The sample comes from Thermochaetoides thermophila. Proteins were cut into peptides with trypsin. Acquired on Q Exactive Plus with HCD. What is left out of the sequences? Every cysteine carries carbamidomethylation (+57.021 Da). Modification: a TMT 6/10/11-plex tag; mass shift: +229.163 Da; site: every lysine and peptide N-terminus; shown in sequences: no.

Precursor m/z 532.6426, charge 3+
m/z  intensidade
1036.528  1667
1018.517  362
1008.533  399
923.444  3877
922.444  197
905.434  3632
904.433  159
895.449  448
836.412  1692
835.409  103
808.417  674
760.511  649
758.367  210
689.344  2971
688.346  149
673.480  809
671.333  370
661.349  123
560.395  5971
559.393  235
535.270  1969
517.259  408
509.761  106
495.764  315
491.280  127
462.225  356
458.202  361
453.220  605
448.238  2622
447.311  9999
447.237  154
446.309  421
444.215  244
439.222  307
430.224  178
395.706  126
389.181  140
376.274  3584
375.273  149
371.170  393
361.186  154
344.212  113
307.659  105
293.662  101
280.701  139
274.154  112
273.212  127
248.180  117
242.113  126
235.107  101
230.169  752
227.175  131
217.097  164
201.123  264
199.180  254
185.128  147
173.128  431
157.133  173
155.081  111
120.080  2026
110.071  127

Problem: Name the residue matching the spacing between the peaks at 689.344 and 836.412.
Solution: Here the gap is 147.068, a match for phenylalanine (F) with its residue mass of 147.068.

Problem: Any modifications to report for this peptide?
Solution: Yes, report dioxidation on W1.

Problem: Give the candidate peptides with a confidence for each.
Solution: W(diox)SPGFSLLAK
Certainty: strong
Next best: none

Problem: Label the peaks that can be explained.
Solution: 447.311: y2 | 560.395: y3 | 923.444: b6 | 905.434: b6-18 | 376.274: y1 | 689.344: b4 | 448.238: b1 | 120.080: imm(F) | 535.270: b2 | 836.412: b5 | 1036.528: b7 | 673.480: y4 | 230.169: whole tag | 808.417: a5 | 760.511: y5 | 895.449: a6 | 173.128: internal-SL-28 | 517.259: b2-18 | 1008.533: a7 | 671.333: b4-18 | 1018.517: b7-18 | 201.123: internal-SL | 199.180: internal-LL-28 | 157.133: internal-LA-28 | 217.097: internal-FS-18 | 185.128: internal-LA | 389.181: internal-SPGF | 280.701: y3^2+ | 227.175: internal-LL | 242.113: internal-SPG | 661.349: a4 | 155.081: internal-PG | 235.107: internal-FS

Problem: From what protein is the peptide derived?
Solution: Cytochrome b-c1 complex subunit 2, mitochondrial (CTHT_0007240, G0RYM7, Chaetomium thermophilum), residues 302 to 311.